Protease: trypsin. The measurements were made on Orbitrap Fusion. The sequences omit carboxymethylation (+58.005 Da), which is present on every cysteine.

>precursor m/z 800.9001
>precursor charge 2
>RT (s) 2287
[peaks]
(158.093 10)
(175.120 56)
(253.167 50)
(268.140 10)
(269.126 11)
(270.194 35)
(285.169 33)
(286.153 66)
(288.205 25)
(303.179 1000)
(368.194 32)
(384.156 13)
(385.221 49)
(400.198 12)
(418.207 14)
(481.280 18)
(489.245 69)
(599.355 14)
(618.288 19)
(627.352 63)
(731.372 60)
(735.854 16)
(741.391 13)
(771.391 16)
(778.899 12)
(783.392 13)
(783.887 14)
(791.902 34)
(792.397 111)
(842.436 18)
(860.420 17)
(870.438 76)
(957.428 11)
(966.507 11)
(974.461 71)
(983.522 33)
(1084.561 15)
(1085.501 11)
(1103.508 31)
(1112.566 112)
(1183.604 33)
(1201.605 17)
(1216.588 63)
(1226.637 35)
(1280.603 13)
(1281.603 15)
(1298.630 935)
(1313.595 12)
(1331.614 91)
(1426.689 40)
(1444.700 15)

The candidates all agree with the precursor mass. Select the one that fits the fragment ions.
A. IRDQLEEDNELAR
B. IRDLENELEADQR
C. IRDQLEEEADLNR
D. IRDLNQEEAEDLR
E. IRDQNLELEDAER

(B)
Matches (b and y ions) = 6 for A, 21 for B, 6 for C, 9 for D and 7 for E.

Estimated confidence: 99%
Peak labels: 175.12 [y1], 303.18 [y2], 418.21 [y3], 489.25 [y4], 618.29 [y5], 731.37 [y6], 860.42 [y7], 974.46 [y8], 1103.51 [y9], 1216.59 [y10], 1331.61 [y11], 270.19 [b2], 385.22 [b3], 627.35 [b5], 741.39 [b6], 870.44 [b7], 983.52 [b8], 1112.57 [b9], 1183.60 [b10], 1298.63 [b11], 1426.69 [b12], 158.09 [y1-NH3], 285.17 [y2-H2O], 286.15 [y2-NH3], 400.20 [y3-H2O], 957.43 [y8-NH3], 1085.50 [y9-H2O], 1313.60 [y11-H2O], 735.85 [y12-NH3++], 253.17 [b2-NH3], 368.19 [b3-NH3], 481.28 [b4-NH3], 1281.60 [b11-NH3], 599.36 [a5], 842.44 [a7], 791.90 [parent-H2O++], 792.40 [parent-NH3++]